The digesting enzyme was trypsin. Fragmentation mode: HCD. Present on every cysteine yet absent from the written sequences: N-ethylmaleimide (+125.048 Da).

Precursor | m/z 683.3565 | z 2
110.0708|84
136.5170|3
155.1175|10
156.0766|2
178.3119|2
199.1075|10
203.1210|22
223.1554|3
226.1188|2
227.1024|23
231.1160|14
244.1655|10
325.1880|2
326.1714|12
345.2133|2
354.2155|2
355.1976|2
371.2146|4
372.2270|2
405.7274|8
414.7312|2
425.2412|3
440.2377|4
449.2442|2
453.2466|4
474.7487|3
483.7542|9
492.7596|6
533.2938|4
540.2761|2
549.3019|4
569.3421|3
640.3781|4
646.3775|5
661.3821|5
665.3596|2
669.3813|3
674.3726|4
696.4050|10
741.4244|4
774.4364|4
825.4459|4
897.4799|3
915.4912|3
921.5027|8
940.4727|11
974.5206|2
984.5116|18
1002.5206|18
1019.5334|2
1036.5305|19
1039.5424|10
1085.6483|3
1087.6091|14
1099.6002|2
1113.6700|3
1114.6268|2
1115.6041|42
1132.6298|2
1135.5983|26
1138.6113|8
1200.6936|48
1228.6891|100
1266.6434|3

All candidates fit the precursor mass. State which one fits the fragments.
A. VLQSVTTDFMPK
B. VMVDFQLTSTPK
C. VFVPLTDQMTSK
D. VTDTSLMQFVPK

Selected: B, VMVDFQLTSTPK.

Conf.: 0.99
Annotation: 244.1655 (y2 +PK), 345.2133 (y3 +T), 533.2938 (y5 +TS), 646.3775 (y6 +L), 774.4364 (y7 +Q), 921.5027 (y8 +F), 1036.5305 (y9 +D), 1135.5983 (y10 +V), 1266.6434 (y11 +M), 231.1160 (b2 +VM), 203.1210 (a2)